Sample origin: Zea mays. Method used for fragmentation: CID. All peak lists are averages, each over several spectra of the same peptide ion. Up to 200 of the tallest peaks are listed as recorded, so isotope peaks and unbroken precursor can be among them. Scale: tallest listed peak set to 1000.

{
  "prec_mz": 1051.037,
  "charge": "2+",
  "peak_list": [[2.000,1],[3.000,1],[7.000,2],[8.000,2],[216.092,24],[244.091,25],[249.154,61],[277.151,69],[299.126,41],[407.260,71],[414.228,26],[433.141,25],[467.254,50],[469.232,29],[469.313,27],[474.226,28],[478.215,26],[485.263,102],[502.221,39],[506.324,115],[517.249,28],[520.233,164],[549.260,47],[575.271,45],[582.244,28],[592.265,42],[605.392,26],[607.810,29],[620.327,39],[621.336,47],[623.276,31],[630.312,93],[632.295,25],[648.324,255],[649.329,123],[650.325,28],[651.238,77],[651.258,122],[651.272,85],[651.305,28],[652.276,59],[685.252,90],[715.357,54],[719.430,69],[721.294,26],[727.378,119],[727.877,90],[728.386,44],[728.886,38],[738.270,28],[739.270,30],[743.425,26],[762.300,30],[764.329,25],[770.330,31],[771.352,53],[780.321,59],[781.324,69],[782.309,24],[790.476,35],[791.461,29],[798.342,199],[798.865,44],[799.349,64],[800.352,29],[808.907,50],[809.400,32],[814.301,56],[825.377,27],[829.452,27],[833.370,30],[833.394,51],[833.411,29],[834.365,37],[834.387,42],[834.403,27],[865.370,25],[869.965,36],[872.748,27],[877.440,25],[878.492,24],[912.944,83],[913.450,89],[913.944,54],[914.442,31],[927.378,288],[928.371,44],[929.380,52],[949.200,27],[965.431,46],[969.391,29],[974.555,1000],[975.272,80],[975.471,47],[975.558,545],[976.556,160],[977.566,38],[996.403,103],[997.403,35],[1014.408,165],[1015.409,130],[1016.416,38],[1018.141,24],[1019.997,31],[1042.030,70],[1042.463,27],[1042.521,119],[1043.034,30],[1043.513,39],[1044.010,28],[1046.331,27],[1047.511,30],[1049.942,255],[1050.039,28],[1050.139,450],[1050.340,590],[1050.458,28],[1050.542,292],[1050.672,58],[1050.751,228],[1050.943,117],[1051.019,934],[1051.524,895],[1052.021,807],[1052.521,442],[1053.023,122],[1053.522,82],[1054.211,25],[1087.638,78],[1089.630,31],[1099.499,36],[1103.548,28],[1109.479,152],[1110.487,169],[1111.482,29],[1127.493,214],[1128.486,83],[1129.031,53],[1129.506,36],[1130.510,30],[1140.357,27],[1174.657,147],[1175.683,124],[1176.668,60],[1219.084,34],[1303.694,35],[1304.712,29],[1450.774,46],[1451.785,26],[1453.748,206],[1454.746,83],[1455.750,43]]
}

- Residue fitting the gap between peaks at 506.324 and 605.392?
  The interval measures 99.068 and matches valine (V), residue mass 99.068.

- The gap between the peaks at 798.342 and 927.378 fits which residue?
  The separation is 129.036, consistent with glutamate (E) at residue mass 129.043.

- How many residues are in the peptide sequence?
  It contains 19 residues.

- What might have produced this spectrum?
    YIAGDMFESIPSANVVFLK (99%)

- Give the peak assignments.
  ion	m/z
y9	974.555
precursor^2+	1051.019
precursor^2+ isotope	1051.524
precursor^2+ 2nd isotope	1052.021
y9 isotope	975.558
precursor^2+ 3rd isotope	1052.521
b8	927.378
b10	1127.493
b7	798.342
b10-18 isotope	1110.487
b9	1014.408
b5	520.233
y9 2nd isotope	976.556
b10-18	1109.479
y11	1174.657
b9 isotope	1015.409
y4	506.324
b9-18	996.403
y17^2+ isotope	913.450
b6	651.272
b10 isotope	1128.486
y17^2+	912.944
y10	1087.638
y3	407.260
y6	719.430
b2	277.151
b7 isotope	799.349
a2	249.154
b7-18	780.321
b6 isotope	652.276
y17^2+ 2nd isotope	913.944
y13	1450.774
b8 isotope	928.371
b5-18	502.221
b9 2nd isotope	1016.416
y9 3rd isotope	977.566
b10 2nd isotope	1129.506
a10	1099.499
b9-18 isotope	997.403
y7	790.476
y17^2+ 3rd isotope	914.442
a6	623.276
b10 3rd isotope	1130.510
int PSANV	469.232
b7 2nd isotope	800.352
b10-18 2nd isotope	1111.482
y13 isotope	1451.785
y5	605.392
int AGD	244.091
y16^2+	877.440

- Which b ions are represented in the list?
  b2, b5, b6, b7, b8, b9 and b10.